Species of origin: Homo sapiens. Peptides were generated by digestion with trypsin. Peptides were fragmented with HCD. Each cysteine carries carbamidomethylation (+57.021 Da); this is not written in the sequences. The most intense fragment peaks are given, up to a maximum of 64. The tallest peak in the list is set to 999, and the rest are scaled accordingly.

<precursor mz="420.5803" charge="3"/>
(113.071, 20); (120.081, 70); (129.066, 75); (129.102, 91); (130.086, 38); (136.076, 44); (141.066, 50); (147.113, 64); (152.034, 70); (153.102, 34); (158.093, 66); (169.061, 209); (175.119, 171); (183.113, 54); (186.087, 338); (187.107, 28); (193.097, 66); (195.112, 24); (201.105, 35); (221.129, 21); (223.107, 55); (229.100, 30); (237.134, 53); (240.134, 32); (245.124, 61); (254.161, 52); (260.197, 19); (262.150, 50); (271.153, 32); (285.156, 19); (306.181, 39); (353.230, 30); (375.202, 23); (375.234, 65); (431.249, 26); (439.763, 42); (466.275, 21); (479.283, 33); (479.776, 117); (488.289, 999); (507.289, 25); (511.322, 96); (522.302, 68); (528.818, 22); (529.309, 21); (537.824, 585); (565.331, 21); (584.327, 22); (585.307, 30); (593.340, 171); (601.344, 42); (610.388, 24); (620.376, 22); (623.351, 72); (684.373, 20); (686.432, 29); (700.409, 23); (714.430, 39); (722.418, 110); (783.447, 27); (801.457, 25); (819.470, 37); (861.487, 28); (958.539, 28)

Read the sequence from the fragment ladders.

From precursor m/z 420.5803 and charge 3+, the neutral mass comes to 1258.719 Da.

y ladder as read from the C-terminus, with water plus a proton (19.018) as the base:
y1 175.119: +156.101 = R
y2 262.150: +87.031 = S
y3 375.234: +113.084 = L/I
y4 522.302: +147.068 = F
y5 623.351: +101.049 = T
y6 722.418: +99.067 = V
From the last y ion up to MH+: 537.31 = a gap, not read here

Series: b; read from: N-terminus; start: a proton (1.007):
b2 186.087: +185.080 = a mass that would fit A + N, or G + Q
b3 285.156: +99.069 = V

The complement of y 722.418 lies 253.16 from b 285.156: a mass that would fit P + R

What the steps support is <185.080>V<253.16>VTFLSR; they leave the rest open. L = Leu or Ile.

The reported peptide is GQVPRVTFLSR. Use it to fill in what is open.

185.080 = GQ (calculated 185.080)
253.16 = PR (calculated 253.154)
Total: 1258.715 Da calculated, 1258.719 Da from the precursor.

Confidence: almost certain
Peak identities: Imm-F (120.08), a2+ (158.09), b2-NH3+ (169.06), y1+ (175.12), b2+ (186.09), y2-NH3+ (245.12), internal-PR (254.16), y2+ (262.15), b3+ (285.16), internal-VPR (353.23), y3+ (375.23), y7-NH3++ (431.25), y7++ (439.76), y8-H2O++ (479.28), y8-NH3++ (479.78), y8++ (488.29), y4+ (522.30), y9-H2O++ (528.82), y9-NH3++ (529.31), y9++ (537.82), y10-NH3++ (593.34), internal-PRVTF (601.34), y5+ (623.35), internal-PRVTFL (714.43), y6+ (722.42), y7-NH3+ (861.49), y8-NH3+ (958.54)